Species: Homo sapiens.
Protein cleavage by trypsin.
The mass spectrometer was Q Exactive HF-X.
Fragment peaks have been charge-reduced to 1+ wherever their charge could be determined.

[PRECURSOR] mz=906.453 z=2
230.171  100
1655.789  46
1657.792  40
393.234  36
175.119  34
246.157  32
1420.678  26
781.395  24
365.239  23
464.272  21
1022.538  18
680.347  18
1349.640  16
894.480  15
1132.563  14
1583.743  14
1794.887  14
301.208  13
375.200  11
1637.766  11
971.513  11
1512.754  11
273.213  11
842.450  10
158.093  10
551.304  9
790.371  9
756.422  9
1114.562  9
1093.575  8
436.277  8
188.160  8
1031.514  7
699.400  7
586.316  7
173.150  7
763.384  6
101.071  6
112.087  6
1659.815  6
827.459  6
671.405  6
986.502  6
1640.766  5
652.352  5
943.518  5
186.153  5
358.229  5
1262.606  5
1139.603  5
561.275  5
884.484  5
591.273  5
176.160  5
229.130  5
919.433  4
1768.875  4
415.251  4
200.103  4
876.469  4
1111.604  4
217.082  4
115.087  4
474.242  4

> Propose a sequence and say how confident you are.
[TMT6plex]-YASETLQAQSEEAR
Confidence in the match: 0.99

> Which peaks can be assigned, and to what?
| m/z | ion |
|---|---|
| 101.071 | Imm-Q |
| 112.087 | Imm-R-NH3 |
| 158.093 | y_1-NH3 |
| 175.119 | y_1 |
| 200.103 | int QA |
| 217.082 | int SE |
| 229.130 | y_2-NH3 |
| 230.171 | tag ion |
| 246.157 | y_2 |
| 365.239 | a_1 |
| 375.200 | y_3 |
| 393.234 | b_1 |
| 436.277 | a_2 |
| 464.272 | b_2 |
| 551.304 | b_3 |
| 591.273 | y_5 |
| 652.352 | a_4 |
| 680.347 | b_4 |
| 763.384 | b_5-H2O |
| 781.395 | b_5 |
| 790.371 | y_7 |
| 876.469 | b_6-H2O |
| 894.480 | b_6 |
| 1022.538 | b_7 |
| 1031.514 | y_9 |
| 1093.575 | b_8 |
| 1114.562 | y_10-H2O |
| 1132.563 | y_10 |
| 1420.678 | b_11-NH3 |

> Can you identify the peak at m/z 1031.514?
m/z: 1031.514 | Ion: y_9 | Description: the last 9 residues (LQAQSEEAR), charge 1+

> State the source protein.
Pre-mRNA-splicing factor ISY1 homolog (ISY1, Q9ULR0), residues 267 to 280.